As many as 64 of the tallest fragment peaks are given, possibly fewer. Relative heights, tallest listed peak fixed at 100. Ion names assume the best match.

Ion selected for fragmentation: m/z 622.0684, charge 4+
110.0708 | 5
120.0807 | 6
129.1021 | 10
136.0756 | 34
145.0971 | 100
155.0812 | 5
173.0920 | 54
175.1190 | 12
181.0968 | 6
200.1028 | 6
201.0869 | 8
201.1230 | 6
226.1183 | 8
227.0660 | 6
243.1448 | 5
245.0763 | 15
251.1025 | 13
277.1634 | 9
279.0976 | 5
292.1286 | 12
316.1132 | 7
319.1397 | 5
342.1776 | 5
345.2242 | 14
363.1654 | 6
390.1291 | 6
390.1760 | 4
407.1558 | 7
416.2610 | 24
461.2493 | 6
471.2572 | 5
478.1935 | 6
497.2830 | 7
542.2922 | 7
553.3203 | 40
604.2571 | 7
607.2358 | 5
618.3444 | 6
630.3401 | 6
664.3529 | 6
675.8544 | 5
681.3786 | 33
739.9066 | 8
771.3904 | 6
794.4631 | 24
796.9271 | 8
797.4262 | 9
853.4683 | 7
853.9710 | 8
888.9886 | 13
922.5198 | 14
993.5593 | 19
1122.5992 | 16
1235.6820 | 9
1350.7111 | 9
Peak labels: imm(H) at 110.07; imm(Y) at 136.08; a2 at 145.10; b2-H2O at 155.08; b2 at 173.09; y1 at 175.12; internal QA at 200.10; internal AE at 201.09; internal ED-H2O at 227.07; internal NK at 243.14; internal ED at 245.08; internal DY-CO at 251.10; y5 2+ at 277.16; internal DY at 279.10; internal YQ at 292.13; internal AED at 316.11; y3 at 345.22; internal YQA at 363.17; internal DYQ at 407.16; y4 at 416.26; internal LNKD at 471.26; internal DYQA at 478.19; y9 2+ at 497.28; y5 at 553.32; y11 2+ at 618.34; y6-NH3 at 664.35; y12 2+ at 675.85; y6 at 681.38; y13 2+ at 739.91; y20 3+ at 771.39; y7 at 794.46; y14 2+ at 796.93; y14 2+ 13C at 797.43; y15 2+ at 853.47; y15 2+ 13C at 853.97; y16 2+ at 888.99; y8 at 922.52; y9 at 993.56; y10 at 1122.60; y11 at 1235.68; y12 at 1350.71
Sequence: TAEDYQALNKDIEAQLQHAGLR picked at isotope +1
Chance of being right: 90%
PTMs: none
Theoretical neutral mass: 2483.2405 Da
Matched intensity: 88%
Protein match: GDH/6PGL endoplasmic bifunctional protein (H6PD, O95479)
Protein positions: 113-134
Taxon: Homo sapiens
Measured neutral mass: 2484.244 Da (M+1 peak)

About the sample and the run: Organism(s): Homo sapiens. Sample conditions: clinical group: histologically normal; time: adult; material: spinal cord; extract: basic reversed-phase peptide fractionation; method: basic reversed-phase fractionation, LTQ Orbitrap Elite; fraction: 14. Enzymatic digestion was performed using trypsin. Fragmentation by HCD.